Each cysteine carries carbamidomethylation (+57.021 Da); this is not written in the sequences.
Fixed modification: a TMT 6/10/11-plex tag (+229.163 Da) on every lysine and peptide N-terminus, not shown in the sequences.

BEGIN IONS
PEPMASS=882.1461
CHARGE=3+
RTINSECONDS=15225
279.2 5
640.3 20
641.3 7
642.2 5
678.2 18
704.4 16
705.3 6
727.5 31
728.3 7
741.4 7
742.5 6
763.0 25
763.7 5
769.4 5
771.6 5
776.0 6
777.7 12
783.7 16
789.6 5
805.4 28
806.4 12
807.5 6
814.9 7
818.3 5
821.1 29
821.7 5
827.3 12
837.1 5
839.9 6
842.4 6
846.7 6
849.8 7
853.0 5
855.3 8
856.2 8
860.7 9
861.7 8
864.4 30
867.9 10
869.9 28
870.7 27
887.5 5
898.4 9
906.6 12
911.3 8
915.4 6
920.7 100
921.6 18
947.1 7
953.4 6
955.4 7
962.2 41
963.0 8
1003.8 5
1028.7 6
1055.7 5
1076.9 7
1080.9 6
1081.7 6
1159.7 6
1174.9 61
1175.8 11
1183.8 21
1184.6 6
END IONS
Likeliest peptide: ELGLVDGQELAVADVTTPQTVLF 90%
PTMs: only the fixed ones
Monoisotopic mass: 2643.4210 Da
Share of listed intensity explained: 50%
Backbone bonds with an ion: 9 of 22
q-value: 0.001
Fragment annotation:
279.2 → y2 +LF
704.4 → y6
805.4 → y7 +T
906.6 → y8 +T
741.4 → b5
856.2 → b6 +D
678.2 → b11²⁺
727.5 → b12²⁺ +V
763.0 → b13²⁺ +A
869.9 → b15²⁺ +DV
920.7 → b16²⁺ +T
1183.8 → b21²⁺
962.2 → b17-H2O²⁺
1174.9 → b21-H2O²⁺
705.3 → y6 isotope
806.4 → y7 isotope

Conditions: Sample: Rattus norvegicus. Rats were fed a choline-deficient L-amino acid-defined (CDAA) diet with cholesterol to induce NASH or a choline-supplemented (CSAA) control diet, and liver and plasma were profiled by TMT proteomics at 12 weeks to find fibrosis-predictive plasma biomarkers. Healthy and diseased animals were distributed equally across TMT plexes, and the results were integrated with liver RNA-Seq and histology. Recorded for this sample: strain: Han Wistar (RjHan:WI); time: 12 weeks on diet; diet: CDAA and CSAA animals mixed in one TMT plex. The protease used was trypsin. Mass spectrometer Orbitrap Fusion Lumos, fragmentation CID. The fragment scans are low resolution (about ±0.5 m/z).